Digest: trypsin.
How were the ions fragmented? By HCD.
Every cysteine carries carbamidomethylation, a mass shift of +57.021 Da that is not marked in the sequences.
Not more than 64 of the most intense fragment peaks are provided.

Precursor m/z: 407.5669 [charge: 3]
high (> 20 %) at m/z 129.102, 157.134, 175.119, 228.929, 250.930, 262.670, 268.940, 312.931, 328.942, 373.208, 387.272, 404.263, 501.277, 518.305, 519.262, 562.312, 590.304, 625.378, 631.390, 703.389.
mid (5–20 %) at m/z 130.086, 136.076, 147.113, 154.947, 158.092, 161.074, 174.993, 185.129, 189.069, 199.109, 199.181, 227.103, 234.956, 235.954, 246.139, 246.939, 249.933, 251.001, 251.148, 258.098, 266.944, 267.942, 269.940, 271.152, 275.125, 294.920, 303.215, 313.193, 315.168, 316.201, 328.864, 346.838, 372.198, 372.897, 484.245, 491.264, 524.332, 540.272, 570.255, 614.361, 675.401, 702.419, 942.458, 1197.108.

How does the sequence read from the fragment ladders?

The neutral mass is 1219.679 Da for the 3+ precursor at m/z 407.5669.

Series: y; read from: C-terminus; start: water plus a proton (19.018):
y1 175.119: +156.101 = R
y2 303.215: +128.096 = K
y3 404.263: +101.048 = T
y4 518.305: +114.042 = N
y5 631.390: +113.085 = L/I
y6 702.419: +71.029 = A
Taking the last y ion from MH+ leaves 518.27 = a stretch that the mass alone does not identify

Take a proton (1.007) as the start and read the b series from the N-terminus:
b2 271.152: +270.145 = a gap that could be N + R
b3 372.198: +101.046 = T
b4 519.262: +147.064 = F
b5 590.304: +71.042 = A
b6 703.389: +113.085 = L/I

Partial sequence: <270.145>TFALNTKR. I and L are not distinguished.

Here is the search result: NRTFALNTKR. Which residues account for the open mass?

270.145: NR, 270.144 by calculation
Total: 1219.679 Da calculated, 1219.679 Da from the precursor.

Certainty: secure
Fragment matches: 590.304 is b_5, 518.305 is y_4, 175.119 is y_1, 519.262 is b_4, 562.312 is a_5, 404.263 is y_3, 501.277 is y_4-17, 703.389 is b_6, 631.390 is y_5, 303.215 is y_2, 372.198 is b_3, 614.361 is y_5-17, 702.419 is y_6, 271.152 is b_2, 158.092 is y_1-17, 316.201 is y_5(2+)